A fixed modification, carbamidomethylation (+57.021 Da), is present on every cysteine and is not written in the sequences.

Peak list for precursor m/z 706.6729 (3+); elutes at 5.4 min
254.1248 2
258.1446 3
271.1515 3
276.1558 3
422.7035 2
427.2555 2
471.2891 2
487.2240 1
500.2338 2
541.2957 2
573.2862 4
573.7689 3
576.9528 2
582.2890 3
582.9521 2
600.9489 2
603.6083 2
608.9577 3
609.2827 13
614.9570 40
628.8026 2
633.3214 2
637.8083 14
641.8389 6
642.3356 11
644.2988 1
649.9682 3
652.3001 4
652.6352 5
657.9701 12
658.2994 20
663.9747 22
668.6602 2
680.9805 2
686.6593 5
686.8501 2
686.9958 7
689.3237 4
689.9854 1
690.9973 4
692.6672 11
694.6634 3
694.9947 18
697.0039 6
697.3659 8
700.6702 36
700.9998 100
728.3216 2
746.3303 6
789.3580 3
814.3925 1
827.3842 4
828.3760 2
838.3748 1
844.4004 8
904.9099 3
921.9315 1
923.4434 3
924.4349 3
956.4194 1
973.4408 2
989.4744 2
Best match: NRRNSSEERSRPNSGDEK
P(correct): 0.90
Modifications: none
Molecular formula: C80H136N34O34
Precursor error: +0.5 ppm
Bond coverage: 9 of 17
Protein: Cytokine-like nuclear factor N-PAC (GLYR1, Q49A26)
Position in protein: 109-126
Taxon: Homo sapiens
Order not fixed by the main ion series: S5-E7, S10-R11, P12-D16, E17-K18
Explained peaks: 254.1248 = b2-NH3, 258.1446 = y2-H2O, 271.1515 = b2, 276.1558 = y2, 422.7035 = b7^2, 427.2555 = b3, 487.2240 = b8^2, 541.2957 = b4, 573.2862 = y10^2, 628.8026 = y11-H2O^2, 637.8083 = y11^2, 668.6602 = y17^3, 686.8501 = b11^2, 700.6702 = precursor-H2O^3, 700.9998 = precursor-NH3^3, 728.3216 = y7-H2O, 746.3303 = y7, 789.3580 = y14^2, 827.3842 = b7-NH3, 844.4004 = b7, 921.9315 = b16^2, 924.4349 = y16^2, 956.4194 = b8-NH3, 973.4408 = b8, 989.4744 = y9

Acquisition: The sample analysed here came from Homo sapiens. The sample: strain: U2OS; treatment: hydroxyurea; time: 24 h; extract: His10-SUMO-2 conjugate purification (denaturing). Proteins were digested with trypsin. MS2 fragmentation method: HCD.